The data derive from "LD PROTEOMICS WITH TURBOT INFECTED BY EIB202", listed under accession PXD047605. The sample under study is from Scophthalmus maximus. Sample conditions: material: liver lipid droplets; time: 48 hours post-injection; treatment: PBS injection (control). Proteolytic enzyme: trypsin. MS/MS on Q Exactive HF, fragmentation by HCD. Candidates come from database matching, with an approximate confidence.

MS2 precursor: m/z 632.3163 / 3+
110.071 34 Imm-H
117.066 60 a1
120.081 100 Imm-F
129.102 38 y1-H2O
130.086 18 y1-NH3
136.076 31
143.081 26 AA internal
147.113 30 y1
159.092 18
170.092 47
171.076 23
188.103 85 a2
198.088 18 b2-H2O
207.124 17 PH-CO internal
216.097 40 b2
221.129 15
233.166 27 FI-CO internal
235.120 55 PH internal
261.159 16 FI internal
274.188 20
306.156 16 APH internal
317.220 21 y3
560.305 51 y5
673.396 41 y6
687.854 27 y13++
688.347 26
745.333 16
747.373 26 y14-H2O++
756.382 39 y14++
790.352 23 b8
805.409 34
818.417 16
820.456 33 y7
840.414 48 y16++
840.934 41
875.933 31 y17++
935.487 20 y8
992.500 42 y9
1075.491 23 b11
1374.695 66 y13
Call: [+57.0215]-SAAPHPGDIGDFINEGLK (confidence 0.75)